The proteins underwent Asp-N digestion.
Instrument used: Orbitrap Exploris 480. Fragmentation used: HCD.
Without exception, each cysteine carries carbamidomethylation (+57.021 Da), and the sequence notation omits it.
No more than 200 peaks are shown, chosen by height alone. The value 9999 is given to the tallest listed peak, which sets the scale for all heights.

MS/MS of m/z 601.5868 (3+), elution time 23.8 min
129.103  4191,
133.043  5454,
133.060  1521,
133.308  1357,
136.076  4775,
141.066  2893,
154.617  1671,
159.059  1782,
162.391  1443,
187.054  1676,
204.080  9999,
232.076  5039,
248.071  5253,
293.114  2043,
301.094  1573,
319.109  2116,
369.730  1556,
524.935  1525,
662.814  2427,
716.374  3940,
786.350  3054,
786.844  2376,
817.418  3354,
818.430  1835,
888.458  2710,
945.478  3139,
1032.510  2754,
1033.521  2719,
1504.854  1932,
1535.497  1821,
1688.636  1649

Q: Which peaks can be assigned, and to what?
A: 716.37 [y6]; 817.42 [y7 +T]; 888.46 [y8 +A]; 945.48 [y9 +G]; 1032.51 [y10 +S]; 662.81 [y12^2+ +YE]; 786.35 [y14^2+ +SC]; 232.08 [b2 +CA]; 319.11 [b3 +S]; 301.09 [b3-18]; 133.04 [a1]; 204.08 [a2]; 248.07 [internal SC]; 293.11 [internal YE]; 136.08 [immonium Y]; 1033.52 [y10 iso1]

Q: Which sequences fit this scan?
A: {"CASCYESGATTTRHTT": "almost certain, 99%"}

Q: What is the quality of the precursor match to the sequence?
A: With a calculated m/z of 601.5859, the error comes to +1.5 ppm.

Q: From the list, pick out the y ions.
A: y6, y7, y8, y9, y10, y12 and y14.

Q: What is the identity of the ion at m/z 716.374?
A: For m/z 716.374, the assignment is y6: the last 6 residues (TTRHTT), charge 1+.